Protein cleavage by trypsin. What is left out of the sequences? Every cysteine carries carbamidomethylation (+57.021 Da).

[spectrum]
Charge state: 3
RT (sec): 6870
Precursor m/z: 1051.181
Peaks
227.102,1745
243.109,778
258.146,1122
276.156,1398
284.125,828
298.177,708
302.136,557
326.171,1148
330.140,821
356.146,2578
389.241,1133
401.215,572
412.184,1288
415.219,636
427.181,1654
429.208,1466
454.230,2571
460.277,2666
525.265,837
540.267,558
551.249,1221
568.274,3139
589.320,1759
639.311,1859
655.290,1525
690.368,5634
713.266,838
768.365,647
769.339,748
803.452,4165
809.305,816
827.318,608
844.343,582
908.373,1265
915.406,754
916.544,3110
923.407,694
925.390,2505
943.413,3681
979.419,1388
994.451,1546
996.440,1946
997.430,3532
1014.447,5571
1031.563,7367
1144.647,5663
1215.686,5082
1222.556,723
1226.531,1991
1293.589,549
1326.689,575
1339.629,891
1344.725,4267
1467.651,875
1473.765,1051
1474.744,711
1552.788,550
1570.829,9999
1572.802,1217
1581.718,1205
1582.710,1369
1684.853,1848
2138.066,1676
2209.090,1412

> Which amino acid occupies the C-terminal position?
K = lysine.

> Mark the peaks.
y2 276.156, y3 389.241, y4 460.277, y5 589.320, y6 690.368, y7 803.452, y8 916.544, y9 1031.563, y10 1144.647, y11 1215.686, y12 1344.725, y13 1473.765, y14 1570.829, y15 1684.853, b4 330.140, b5 429.208, b10 844.343, b11 943.413, b12 1014.447, b14 1226.531, b17 1581.718, y2-H2O 258.146, b5-NH3 412.184, b8-NH3 713.266, b10-NH3 827.318, b12-H2O 996.440, b12-NH3 997.430, a5 401.215, PE internal 227.102, QN internal 243.109, APD internal 284.125, TEA internal 302.136, PDI internal 326.171, PEE internal 356.146, ITEA internal 415.219, PEEA internal 427.181, PDIQ internal 454.230, PEEAL internal 540.267, PDIQN internal 568.274, PEEALD internal 655.290, b17 M+1 1582.710

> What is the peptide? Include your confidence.
SAGNVGDEGGVAPDIQNPEEALDLITEAIEK - secure

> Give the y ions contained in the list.
y2, y3, y4, y5, y6, y7, y8, y9, y10, y11, y12, y13, y14 and y15.

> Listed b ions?
b4, b5, b10, b11, b12, b14 and b17.

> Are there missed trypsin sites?
There are none.